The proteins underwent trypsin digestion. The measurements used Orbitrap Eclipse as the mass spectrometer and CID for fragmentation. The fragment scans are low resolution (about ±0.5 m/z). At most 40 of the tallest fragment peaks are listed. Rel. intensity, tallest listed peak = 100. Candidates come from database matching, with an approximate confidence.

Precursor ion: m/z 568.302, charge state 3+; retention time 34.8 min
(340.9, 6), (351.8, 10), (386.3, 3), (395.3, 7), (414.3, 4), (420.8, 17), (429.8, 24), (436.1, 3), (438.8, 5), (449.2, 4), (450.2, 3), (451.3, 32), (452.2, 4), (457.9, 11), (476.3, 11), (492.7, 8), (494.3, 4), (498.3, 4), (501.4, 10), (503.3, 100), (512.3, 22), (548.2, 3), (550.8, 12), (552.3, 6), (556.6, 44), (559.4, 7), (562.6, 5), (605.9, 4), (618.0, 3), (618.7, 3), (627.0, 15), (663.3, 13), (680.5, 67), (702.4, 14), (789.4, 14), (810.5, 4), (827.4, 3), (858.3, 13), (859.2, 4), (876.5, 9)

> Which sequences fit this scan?
[TMTpro]-GNPESSFNDK[TMTpro] (99%)

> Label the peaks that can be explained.
503.3 b7-H2O 2+; 680.5 y3; 451.3 y1; 429.8 b6-H2O 2+; 512.3 b7 2+; 627.0 b9 2+; 789.4 b5; 702.4 b4; 476.3 b2; 457.9 y5 2+; 501.4 y6 2+; 351.8 b4 2+; 876.5 b6; 492.7 y6-NH3 2+ or y6-H2O 2+; 395.3 b5 2+; 340.9 y3 2+; 438.8 b6 2+; 810.5 y4-NH3; 452.2 y1 13C; 414.3 y4 2+; 827.4 y4; 386.3 b5-H2O 2+; 618.0 b9-H2O 2+

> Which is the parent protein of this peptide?
Cytochrome P450 2D26 (Cyp2d26, Q8CIM7), residues 287 to 296.

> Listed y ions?
y1, y3, y4, y5 and y6.

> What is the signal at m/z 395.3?
You are looking at b5 2+ at m/z 395.3, which corresponds to the first 5 residues (GNPES), charge 2+.